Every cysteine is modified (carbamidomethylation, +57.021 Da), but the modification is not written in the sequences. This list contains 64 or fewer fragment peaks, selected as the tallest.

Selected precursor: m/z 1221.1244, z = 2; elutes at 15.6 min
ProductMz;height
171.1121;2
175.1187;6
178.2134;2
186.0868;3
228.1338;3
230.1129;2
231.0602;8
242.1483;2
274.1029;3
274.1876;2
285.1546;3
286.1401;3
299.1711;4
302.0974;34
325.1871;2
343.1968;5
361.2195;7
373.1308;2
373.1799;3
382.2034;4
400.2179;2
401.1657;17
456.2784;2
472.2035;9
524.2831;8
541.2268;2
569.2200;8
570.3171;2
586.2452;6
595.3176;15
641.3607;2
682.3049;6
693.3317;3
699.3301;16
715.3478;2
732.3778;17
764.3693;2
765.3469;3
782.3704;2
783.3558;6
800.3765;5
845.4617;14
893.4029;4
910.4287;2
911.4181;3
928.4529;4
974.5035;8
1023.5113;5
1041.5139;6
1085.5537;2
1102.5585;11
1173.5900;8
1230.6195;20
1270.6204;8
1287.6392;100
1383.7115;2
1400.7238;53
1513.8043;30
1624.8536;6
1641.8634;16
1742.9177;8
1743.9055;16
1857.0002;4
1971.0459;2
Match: DDAVANLTQLIGGAQELHAYSVR
Est. probability: 99%
Modifications: none; Chemical formula: C105H169N31O36; Monoisotopic mass: 2440.2347 Da; Precursor mass error: -0.2 ppm; Matched intensity: 89%; Backbone bonds with an ion: 21 of 22; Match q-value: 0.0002; Precursor neutral mass: 2440.234 Da
Marked peaks:
y12	1287.6392
y13	1400.7238
b3	302.0974
y14	1513.8043
y11	1230.6195
b4	401.1657
y6	732.3778
b7	699.3301
y15	1641.8634
y5	595.3176
y7	845.4617
y9	1102.5585
b5	472.2035
b2	231.0602
y4	524.2831
y8	974.5035
y10	1173.5900
b6-NH3	569.2200
y16	1742.9177
y12-NH3	1270.6204
y3	361.2195
y1	175.1187
b10	1041.5139
b7-NH3	682.3049
b8-NH3	783.3558
b6	586.2452
y15-NH3	1624.8536
internal LTQ	343.1968
b8	800.3765
b10-H2O	1023.5113
internal ANL	299.1711
internal AN	186.0868
internal DAV	286.1401
internal NL	228.1338
internal VAN	285.1546
a3	274.1029
internal ANLT	400.2179
internal LTQ-H2O	325.1871
internal TQ	230.1129
b9-H2O	910.4287
y2	274.1876
b8-H2O	782.3704
y6-NH3	715.3478
internal QL	242.1483
y13-NH3	1383.7115
internal LTQL	456.2784
internal AV	171.1121

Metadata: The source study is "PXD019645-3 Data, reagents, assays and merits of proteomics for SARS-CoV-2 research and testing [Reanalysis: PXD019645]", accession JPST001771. The sample: material: cells. Proteins were proteolysed with trypsin. The instrument was Orbitrap Fusion Lumos.